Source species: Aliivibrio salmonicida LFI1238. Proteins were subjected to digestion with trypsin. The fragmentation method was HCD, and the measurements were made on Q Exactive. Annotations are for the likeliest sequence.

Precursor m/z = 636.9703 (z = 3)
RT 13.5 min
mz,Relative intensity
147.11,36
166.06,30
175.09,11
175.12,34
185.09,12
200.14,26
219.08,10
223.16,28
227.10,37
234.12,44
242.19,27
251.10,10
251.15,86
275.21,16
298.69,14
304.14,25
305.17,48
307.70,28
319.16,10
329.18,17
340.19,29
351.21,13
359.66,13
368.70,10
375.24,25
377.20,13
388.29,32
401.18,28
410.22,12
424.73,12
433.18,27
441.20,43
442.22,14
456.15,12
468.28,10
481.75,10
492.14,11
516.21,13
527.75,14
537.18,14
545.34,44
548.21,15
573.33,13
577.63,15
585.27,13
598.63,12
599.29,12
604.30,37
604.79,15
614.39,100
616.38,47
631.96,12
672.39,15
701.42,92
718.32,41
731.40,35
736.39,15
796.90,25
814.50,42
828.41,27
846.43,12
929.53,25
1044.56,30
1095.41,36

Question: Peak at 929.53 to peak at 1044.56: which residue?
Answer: The gap comes to 115.03. The residue that fits is aspartate (D), residue mass 115.03.

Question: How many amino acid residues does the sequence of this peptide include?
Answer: Number of residues: 16.

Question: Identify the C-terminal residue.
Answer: It is lysine (K).

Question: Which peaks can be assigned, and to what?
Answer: y(1) at 147.11, y(2) at 275.21, y(3) at 388.29, y(5) at 614.39, y(5)++ at 307.70, y(6) at 701.42, y(6)++ at 351.21, y(7) at 814.50, y(8) at 929.53, y(9) at 1044.56, b(2) at 200.14, b(3) at 329.18, b(6) at 718.32, b(6)++ at 359.66, b(7)++ at 433.18, b(9) at 1095.41, b(9)++ at 548.21, y(5)-H2O++ at 298.69, internal-PEL at 340.19, internal-PELK at 468.28, internal-NM(ox)DD at 492.14, internal-QM(ox)NM(ox) at 537.18

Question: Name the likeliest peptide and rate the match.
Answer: {"KAEQM(ox)NM(ox)DDLSPELKK": 0.99}
Likely co-fragmented peptide: LHKEM(ox)KDYNDAGITVR/3 at m/z 635.99, with y(1) at 175.12, b(2) at 251.15, y(3) at 375.24, y(5) at 545.34, y(6) at 616.38, y(7) at 731.40